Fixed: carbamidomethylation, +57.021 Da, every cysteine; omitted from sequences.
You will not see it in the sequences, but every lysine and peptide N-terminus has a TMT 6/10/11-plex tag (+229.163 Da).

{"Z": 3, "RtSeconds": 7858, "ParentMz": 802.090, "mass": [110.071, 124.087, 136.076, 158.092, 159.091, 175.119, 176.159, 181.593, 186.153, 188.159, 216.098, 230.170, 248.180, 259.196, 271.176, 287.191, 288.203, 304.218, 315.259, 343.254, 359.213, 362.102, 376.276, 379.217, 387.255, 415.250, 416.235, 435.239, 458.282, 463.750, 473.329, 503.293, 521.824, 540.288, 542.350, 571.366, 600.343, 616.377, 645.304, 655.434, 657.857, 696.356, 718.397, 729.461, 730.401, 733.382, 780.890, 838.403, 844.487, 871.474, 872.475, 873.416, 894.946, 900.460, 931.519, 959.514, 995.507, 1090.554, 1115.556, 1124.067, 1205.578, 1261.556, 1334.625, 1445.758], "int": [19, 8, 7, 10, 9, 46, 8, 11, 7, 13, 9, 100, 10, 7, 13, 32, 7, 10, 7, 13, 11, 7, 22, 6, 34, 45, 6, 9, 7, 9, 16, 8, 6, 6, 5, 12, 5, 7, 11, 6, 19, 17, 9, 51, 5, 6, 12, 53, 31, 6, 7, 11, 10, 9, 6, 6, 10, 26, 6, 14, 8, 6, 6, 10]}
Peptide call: GQPSNKEDMDDLLSQLR
How sure: very high, 99%
Not ruled out: none found
Molecular formula: C95[13C]8H172N26[15N]2O35S | Calculated mass: 2403.2470 Da | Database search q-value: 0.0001 | Order taken from the database: P3-K6, S14-Q15
Ions assigned:
ion	m/z
y1-NH3	158.09
y1	175.12
int. SQ	216.10
whole tag	230.17
a1	259.20
y2-NH3	271.18
b1	287.19
y2	288.20
int. DMD	362.10
a2	387.26
b2	415.25
y4	503.29
b7++	600.34
y5	616.38
b8++	657.86
b5-NH3	696.36
y6	729.46
b10++	780.89
b11++	838.40
y7	844.49
b12++	894.95
int. PSNKED	900.46
y8	959.51
y15++	995.51
y9	1090.55
y10	1205.58
y11	1334.63

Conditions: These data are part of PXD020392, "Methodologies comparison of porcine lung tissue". This sample is of Sus scrofa domesticus origin. Conditions of this sample: material: lung tissue; tmt mix: control and hydrogen sulfide inhalation lung samples; fraction: fraction 4. The proteins were cleaved with trypsin. MS/MS on Orbitrap Fusion Lumos, fragmentation by HCD.